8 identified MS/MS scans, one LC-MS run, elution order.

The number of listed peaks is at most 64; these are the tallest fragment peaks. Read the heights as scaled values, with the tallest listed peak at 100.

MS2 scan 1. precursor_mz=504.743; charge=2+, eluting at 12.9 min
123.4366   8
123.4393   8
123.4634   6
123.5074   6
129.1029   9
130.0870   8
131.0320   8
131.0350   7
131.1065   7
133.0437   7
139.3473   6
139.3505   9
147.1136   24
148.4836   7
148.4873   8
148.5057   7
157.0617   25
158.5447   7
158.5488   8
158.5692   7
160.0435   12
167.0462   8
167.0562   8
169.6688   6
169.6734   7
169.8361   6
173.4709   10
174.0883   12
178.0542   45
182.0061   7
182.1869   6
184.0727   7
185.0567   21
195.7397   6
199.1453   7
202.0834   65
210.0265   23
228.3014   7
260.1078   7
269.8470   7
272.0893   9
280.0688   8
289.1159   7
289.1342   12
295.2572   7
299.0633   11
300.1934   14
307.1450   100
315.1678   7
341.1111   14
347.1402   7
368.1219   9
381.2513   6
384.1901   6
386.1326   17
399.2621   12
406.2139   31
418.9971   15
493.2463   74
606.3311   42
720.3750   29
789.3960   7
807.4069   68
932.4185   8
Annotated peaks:
147.1136: y1 +K
307.1450: y2 +C[Carbamidomethyl]
406.2139: y3 +V
493.2463: y4 +S
606.3311: y5 +L
720.3750: y6 +N
807.4069: y7 +S
202.0834: b2 +SN
289.1159: b3 +S
129.1029: y1-H2O
130.0870: y1-NH3
289.1342: y2-H2O
789.3960: y7-H2O
184.0727: b2-H2O
185.0567: b2-NH3
272.0893: b3-NH3
386.1326: b4-NH3
174.0883: a2
260.1078: internal VC[Carbamidomethyl]
300.1934: internal LSV
315.1678: internal SNL
347.1402: internal SVC[Carbamidomethyl]
133.0437: imm(C(cam))
Possible peptides:
* SNSNLSVC[Carbamidomethyl]K | confident, 99%

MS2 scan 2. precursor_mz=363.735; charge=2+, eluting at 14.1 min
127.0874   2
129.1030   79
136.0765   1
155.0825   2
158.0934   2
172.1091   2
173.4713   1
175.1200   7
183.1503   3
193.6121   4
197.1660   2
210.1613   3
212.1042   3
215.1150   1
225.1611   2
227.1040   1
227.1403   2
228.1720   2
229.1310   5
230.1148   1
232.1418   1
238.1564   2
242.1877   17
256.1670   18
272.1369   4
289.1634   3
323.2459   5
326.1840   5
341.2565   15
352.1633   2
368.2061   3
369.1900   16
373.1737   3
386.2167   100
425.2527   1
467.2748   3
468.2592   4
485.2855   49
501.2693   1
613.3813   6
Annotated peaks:
175.1200: y1 +R
232.1418: y2 +G
289.1634: y3 +G
386.2167: y4 +P
193.6121: y4++
485.2855: y5 +V
613.3813: y6 +K
242.1877: b2 +LK
341.2565: b3 +V
158.0934: y1-NH3
215.1150: y2-NH3
272.1369: y3-NH3
368.2061: y4-H2O
369.1900: y4-NH3
468.2592: y5-NH3
225.1611: b2-NH3
323.2459: b3-H2O
127.0874: internal PG-CO
155.0825: internal PG
212.1042: internal PGG
228.1720: internal KV
Possible peptides:
* LKVPGGR | confident, 99%

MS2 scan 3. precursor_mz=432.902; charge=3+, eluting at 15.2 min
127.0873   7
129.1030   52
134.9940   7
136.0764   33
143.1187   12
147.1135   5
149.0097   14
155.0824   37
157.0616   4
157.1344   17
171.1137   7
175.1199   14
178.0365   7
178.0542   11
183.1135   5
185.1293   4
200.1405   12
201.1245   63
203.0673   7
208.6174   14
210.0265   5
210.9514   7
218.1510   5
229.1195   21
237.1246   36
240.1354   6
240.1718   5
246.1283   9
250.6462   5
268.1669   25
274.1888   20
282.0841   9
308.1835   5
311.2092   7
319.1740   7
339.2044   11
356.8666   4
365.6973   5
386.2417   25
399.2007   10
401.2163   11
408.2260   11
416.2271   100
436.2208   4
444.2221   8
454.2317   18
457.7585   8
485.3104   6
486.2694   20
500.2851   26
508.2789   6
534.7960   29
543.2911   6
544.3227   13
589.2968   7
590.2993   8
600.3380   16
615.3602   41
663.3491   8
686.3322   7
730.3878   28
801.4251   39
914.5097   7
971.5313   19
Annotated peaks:
175.1199: y1 +R
319.1740: y3 +GS
416.2271: y4 +P
208.6174: y4++
544.3227: y5 +K
615.3602: y6 +A
308.1835: y6++
730.3878: y7 +D
365.6973: y7++
801.4251: y8 +A
401.2163: y8++
914.5097: y9 +L
457.7585: y9++
971.5313: y10 +G
486.2694: y10++
534.7960: y11++ +P
356.8666: y11+++
229.1195: b2 +VE
399.2007: y4-NH3
201.1245: a2
127.0873: internal PG-CO
143.1187: internal GL-CO
155.0824: internal PG
157.1344: internal LA-CO
171.1137: internal GL
185.1293: internal LA
200.1405: internal AK
268.1669: internal PGL
339.2044: internal PGLA
454.2317: internal PGLAD
Possible peptides:
* VEPGLADAKPGSR | confident, 99%

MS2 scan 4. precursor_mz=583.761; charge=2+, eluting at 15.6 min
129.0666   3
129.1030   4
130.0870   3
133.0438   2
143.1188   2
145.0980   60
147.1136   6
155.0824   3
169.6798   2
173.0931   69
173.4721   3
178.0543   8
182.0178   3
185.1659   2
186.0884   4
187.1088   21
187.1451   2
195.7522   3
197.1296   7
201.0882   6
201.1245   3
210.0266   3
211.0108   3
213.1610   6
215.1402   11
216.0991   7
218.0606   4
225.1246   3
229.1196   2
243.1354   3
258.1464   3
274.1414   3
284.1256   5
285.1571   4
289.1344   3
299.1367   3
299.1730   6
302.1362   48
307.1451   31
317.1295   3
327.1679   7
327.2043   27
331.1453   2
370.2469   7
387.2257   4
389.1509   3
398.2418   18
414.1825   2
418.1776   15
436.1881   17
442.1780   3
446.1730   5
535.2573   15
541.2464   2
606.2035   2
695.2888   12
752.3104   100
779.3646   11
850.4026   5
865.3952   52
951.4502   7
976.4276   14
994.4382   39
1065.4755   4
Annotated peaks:
147.1136: y1 +K
307.1451: y2 +C[Carbamidomethyl]
436.1881: y3 +E
535.2573: y4 +V
695.2888: y5 +C[Carbamidomethyl]
752.3104: y6 +G
865.3952: y7 +I
994.4382: y8 +E
1065.4755: y9 +A
173.0931: b2 +TA
302.1362: b3 +E
129.1030: y1-H2O
130.0870: y1-NH3
289.1344: y2-H2O
418.1776: y3-H2O
976.4276: y8-H2O
155.0824: b2-H2O
284.1256: b3-H2O
145.0980: a2
274.1414: a3
201.0882: internal AE
201.1245: internal VE-CO
215.1402: internal EI-CO
218.0606: internal GC[Carbamidomethyl]
225.1246: internal EI-H2O
229.1196: internal VE
243.1354: internal EI
317.1295: internal GC[Carbamidomethyl]V
331.1453: internal IGC[Carbamidomethyl]
389.1509: internal C[Carbamidomethyl]VE
446.1730: internal GC[Carbamidomethyl]VE
133.0438: imm(C(cam))
Possible peptides:
* TAEIGC[Carbamidomethyl]VEC[Carbamidomethyl]K | confident, 99%

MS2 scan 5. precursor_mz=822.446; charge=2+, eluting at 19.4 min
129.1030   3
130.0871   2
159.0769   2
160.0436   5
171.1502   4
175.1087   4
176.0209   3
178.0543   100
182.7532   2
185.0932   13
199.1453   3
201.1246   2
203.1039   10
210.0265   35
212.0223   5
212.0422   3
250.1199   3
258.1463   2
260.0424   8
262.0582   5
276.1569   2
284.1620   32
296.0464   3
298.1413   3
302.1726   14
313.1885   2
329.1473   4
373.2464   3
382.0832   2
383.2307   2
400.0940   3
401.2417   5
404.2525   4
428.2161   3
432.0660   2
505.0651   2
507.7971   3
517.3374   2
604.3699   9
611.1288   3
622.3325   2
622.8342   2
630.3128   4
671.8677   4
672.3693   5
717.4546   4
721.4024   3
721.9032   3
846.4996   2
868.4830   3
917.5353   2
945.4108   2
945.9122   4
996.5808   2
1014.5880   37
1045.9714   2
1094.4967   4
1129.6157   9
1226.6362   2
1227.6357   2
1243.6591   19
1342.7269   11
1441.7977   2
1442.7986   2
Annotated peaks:
276.1569: y2 +EK
404.2525: y3 +K
517.3374: y4 +L
604.3699: y5 +S
717.4546: y6 +I
846.4996: y7 +E
917.5353: y8 +A
1014.5880: y9 +P
507.7971: y9++
1129.6157: y10 +D
1243.6591: y11 +N
622.3325: y11++
1342.7269: y12 +V
671.8677: y12++
1441.7977: y13 +V
721.4024: y13++
203.1039: b2 +TT
302.1726: b3 +V
401.2417: b4 +V
630.3128: b6 +ND
129.1030: y1-H2O
130.0871: y1-NH3
258.1463: y2-H2O
996.5808: y9-H2O
1226.6362: y11-NH3
185.0932: b2-H2O
284.1620: b3-H2O
383.2307: b4-H2O
175.1087: a2
373.2464: a4
171.1502: internal VV-CO
199.1453: internal VV
201.1246: internal TV
298.1413: internal PAE
313.1885: internal VVN
329.1473: internal VND
428.2161: internal VVND
622.8342: y11++ iso1
672.3693: y12++ iso1
721.9032: y13++ iso1
1227.6357: y11-NH3 iso1
1442.7986: y13 iso1
Possible peptides:
* TTVVNDPAEISLKEK | confident, 99%

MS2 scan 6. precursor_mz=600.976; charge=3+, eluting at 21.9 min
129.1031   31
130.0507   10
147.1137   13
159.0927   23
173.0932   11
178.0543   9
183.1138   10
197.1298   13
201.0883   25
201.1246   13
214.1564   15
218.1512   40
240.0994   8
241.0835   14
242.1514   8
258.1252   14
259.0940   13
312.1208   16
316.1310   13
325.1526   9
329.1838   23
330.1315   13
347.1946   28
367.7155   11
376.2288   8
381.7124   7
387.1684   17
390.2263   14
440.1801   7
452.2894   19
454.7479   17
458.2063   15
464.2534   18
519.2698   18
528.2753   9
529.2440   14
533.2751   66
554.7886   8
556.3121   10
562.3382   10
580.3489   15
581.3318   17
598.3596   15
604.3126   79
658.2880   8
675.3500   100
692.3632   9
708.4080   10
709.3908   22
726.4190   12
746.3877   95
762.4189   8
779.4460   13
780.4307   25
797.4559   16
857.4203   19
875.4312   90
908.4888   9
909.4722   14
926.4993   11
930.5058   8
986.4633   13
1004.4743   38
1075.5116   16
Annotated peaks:
147.1137: y1 +K
218.1512: y2 +A
347.1946: y3 +E
533.2751: y4 +W
604.3126: y5 +A
675.3500: y6 +A
746.3877: y7 +A
875.4312: y8 +E
1004.4743: y9 +E
1075.5116: y10 +A
242.1514: b2 +QL
598.3596: b5 +KVE
726.4190: b6 +Q
797.4559: b7 +A
926.4993: b8 +E
528.2753: b9++ +E
129.1031: y1-H2O
201.1246: y2-NH3
329.1838: y3-H2O
857.4203: y8-H2O
986.4633: y9-H2O
452.2894: b4-NH3
580.3489: b5-H2O
581.3318: b5-NH3
708.4080: b6-H2O
709.3908: b6-NH3
779.4460: b7-H2O
780.4307: b7-NH3
390.2263: b7-H2O++
908.4888: b8-H2O
909.4722: b8-NH3
454.7479: b8-H2O++
519.2698: b9-H2O++
554.7886: b10-H2O++
214.1564: a2
173.0932: internal AE-CO
201.0883: internal AE
241.0835: internal EE-H2O
258.1252: internal AW
259.0940: internal EE
312.1208: internal AEE-H2O
316.1310: internal WE
330.1315: internal AEE
387.1684: internal AWE
458.2063: internal AAWE
159.0927: imm(W)
Possible peptides:
* QLKVEQAEEAAAWEAK | confident, 99%

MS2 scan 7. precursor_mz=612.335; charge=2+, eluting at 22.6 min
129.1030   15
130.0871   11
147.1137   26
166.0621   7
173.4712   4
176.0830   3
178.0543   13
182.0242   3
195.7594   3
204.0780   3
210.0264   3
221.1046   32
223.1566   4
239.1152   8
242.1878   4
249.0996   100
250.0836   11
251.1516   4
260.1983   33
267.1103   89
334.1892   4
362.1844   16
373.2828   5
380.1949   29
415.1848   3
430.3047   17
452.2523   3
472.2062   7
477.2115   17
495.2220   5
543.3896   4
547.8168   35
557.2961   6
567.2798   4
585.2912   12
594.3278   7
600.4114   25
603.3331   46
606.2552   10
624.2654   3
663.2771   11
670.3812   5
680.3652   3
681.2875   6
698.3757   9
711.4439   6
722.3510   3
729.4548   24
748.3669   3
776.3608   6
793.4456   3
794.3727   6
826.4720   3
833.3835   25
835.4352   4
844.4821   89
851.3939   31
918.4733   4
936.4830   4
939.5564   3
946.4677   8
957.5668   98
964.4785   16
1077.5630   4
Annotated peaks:
147.1137: y1 +K
260.1983: y2 +L
373.2828: y3 +I
430.3047: y4 +G
543.3896: y5 +L
600.4114: y6 +G
729.4548: y7 +E
844.4821: y8 +D
957.5668: y9 +I
547.8168: y10++ +H
267.1103: b2 +EH
380.1949: b3 +I
495.2220: b4 +D
624.2654: b5 +E
681.2875: b6 +G
794.3727: b7 +L
851.3939: b8 +G
964.4785: b9 +I
1077.5630: b10 +L
129.1030: y1-H2O
130.0871: y1-NH3
242.1878: y2-H2O
711.4439: y7-H2O
826.4720: y8-H2O
939.5564: y9-H2O
249.0996: b2-H2O
362.1844: b3-H2O
477.2115: b4-H2O
606.2552: b5-H2O
663.2771: b6-H2O
776.3608: b7-H2O
833.3835: b8-H2O
946.4677: b9-H2O
239.1152: a2
936.4830: a9
603.3331: p-H2O++
223.1566: internal HI-CO
251.1516: internal HI
415.1848: internal IDEG
Possible peptides:
* EHIDEGLGILK | confident, 99%

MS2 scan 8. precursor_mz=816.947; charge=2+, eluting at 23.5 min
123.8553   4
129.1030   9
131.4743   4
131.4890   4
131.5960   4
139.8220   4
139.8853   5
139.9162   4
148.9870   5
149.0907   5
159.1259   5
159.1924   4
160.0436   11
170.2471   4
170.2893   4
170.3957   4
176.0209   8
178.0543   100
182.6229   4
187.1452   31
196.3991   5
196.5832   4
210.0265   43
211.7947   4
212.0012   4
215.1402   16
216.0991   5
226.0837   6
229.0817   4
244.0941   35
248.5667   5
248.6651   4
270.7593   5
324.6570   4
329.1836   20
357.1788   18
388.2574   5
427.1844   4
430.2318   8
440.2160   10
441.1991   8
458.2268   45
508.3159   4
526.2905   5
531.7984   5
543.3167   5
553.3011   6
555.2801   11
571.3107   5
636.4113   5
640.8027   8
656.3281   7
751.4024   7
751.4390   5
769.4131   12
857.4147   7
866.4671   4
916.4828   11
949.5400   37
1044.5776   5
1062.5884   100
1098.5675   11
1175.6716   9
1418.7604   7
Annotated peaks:
508.3159: y4
636.4113: y5 +K
751.4390: y6 +D
866.4671: y7 +D
1062.5884: y9 +PV
531.7984: y9++
1175.6716: y10 +I
1418.7604: y12 +NE
215.1402: b2 +TI
329.1836: b3 +N
458.2268: b4 +E
571.3107: b5 +I
129.1030: y1-H2O
1044.5776: y9-H2O
440.2160: b4-H2O
441.1991: b4-NH3
553.3011: b5-H2O
187.1452: a2
430.2318: a4
543.3167: a5
357.1788: internal INE
427.1844: internal PVDD
555.2801: internal PVDDK
656.3281: internal PVDDKT
Possible peptides:
* TINEIPVDDKTIFK | confident, 99%

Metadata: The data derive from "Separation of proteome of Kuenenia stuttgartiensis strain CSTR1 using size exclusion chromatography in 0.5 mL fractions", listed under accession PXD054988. The material is from Candidatus Kuenenia stuttgartensis. The sample: run type: fraction series; strain: CSTR1; material: cell extract; extract: size exclusion fraction F17 (0.5 mL); fraction: F17. Proteolytic enzyme: trypsin. For these measurements the instrument was Orbitrap Fusion and fragmentation was done by HCD.